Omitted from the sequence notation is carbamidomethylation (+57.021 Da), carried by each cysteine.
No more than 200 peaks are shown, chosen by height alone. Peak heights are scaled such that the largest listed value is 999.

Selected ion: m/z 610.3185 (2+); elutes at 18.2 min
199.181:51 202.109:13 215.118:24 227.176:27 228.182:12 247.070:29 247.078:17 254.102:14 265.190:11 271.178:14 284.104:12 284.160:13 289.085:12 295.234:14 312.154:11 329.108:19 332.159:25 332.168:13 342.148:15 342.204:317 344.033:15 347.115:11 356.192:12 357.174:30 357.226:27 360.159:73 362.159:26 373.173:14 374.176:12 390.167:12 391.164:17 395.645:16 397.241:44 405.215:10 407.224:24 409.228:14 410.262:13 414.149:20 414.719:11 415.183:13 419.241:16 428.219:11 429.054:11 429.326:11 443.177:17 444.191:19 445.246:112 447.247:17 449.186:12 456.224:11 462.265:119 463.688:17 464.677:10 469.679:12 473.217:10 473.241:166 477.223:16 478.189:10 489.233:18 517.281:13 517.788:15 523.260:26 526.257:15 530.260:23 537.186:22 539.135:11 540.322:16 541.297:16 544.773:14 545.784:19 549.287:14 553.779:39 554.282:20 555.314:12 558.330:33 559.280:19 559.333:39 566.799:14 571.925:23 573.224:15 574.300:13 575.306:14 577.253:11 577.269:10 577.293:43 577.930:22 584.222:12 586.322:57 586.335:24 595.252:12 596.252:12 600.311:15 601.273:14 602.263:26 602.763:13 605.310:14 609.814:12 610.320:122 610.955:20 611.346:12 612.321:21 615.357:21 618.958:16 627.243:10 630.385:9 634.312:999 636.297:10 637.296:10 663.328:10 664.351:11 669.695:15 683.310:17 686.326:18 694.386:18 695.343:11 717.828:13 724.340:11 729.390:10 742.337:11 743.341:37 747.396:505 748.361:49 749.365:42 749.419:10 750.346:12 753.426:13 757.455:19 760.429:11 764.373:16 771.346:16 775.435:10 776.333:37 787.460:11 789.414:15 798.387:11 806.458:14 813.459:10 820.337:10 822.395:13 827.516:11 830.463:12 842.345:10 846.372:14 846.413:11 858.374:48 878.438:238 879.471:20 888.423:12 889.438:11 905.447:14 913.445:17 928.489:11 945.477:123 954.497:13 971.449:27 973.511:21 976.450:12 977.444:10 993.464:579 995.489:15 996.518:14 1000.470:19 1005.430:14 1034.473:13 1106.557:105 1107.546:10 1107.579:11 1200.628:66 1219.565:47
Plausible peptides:
1. ILDMIGDSSIR	99%
Mods: none
Molecular formula: C51H90N14O18S
Theoretical neutral mass: 1218.6278 Da
Error: -4.4 ppm
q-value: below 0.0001
Organism: Akkermansia muciniphila
Neutral mass: 1218.622 Da
Residues the ladder does not order: S8-R11
Peak labels: 462.265 [y4], 577.293 [y5], 634.312 [y6], 747.396 [y7], 878.438 [y8], 993.464 [y9], 1106.557 [y10], 553.779 [y10++], 227.176 [b2], 342.204 [b3], 473.241 [b4], 586.322 [b5], 271.178 [y2-NH3], 357.226 [y3-H2O], 445.246 [y4-NH3], 559.280 [y5-H2O], 729.390 [y7-H2O], 976.450 [y9-NH3], 544.773 [y10-H2O++], 199.181 [a2], 558.330 [a5], 610.320 [precursor++], 360.159 [LDM internal], 373.173 [IGDS internal], 554.282 [y10++ 13C]

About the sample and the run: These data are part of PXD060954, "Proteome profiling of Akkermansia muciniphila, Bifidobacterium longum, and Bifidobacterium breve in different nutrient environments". The sample was taken from Akkermansia muciniphila ATCC BAA-835. Sample details: strain: ATCC BAA-835; treatment: monoculture; medium: BHI base medium; material: cell pellet; time: 24 h. The sample was digested using trypsin. Run on timsTOF Pro.